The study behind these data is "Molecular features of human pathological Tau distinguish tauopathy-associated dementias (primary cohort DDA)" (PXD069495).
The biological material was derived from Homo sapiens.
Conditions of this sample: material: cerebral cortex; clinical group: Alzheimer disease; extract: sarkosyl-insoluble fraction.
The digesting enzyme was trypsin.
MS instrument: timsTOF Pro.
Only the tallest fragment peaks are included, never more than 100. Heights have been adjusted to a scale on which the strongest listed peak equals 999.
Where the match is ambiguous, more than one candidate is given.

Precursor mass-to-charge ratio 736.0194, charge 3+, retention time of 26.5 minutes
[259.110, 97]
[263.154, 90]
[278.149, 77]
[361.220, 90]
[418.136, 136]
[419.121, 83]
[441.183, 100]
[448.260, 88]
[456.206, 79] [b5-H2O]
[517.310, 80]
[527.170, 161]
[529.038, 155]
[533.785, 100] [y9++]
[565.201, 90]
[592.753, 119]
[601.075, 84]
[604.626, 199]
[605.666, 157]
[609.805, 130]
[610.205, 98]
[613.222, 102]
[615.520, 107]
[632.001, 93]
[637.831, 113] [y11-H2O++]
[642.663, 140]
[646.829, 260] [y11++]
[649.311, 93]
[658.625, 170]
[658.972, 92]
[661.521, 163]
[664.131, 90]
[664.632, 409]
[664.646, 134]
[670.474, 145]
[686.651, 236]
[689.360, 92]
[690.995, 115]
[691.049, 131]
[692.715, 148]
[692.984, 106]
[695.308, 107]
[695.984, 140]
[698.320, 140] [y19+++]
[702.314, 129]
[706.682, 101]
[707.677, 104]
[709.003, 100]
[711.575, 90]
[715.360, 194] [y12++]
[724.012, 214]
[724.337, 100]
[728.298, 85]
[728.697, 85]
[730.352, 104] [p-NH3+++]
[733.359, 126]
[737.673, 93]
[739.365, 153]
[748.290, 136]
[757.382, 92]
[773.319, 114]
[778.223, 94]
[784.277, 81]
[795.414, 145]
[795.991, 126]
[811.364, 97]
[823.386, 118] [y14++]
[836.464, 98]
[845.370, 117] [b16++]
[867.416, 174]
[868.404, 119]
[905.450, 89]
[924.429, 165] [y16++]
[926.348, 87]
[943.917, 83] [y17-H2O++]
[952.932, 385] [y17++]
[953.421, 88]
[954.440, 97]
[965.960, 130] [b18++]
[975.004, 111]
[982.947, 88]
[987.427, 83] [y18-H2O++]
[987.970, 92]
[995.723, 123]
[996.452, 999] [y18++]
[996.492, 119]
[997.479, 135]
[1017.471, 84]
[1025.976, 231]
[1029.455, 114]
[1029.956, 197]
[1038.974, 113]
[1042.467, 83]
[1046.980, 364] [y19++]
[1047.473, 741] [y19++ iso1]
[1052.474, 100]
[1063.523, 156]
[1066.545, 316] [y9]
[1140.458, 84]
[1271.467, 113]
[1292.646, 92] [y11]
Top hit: LTSGDSESHPEPTDHVLQEK, 0.99
PTMs: none; Calculated monoisotopic mass: 2205.0186 Da; Backbone bonds with an ion: 10 of 19; From protein: Telomerase protein component 1 (TEP1, Q99973); Location: 225-244; Protein's organism: Homo sapiens; Neutral mass: 2205.036 Da; Order not shown by the fragments: D5-S6, E7-S8, P10-E11, P12-V16, L17-Q18, E19-K20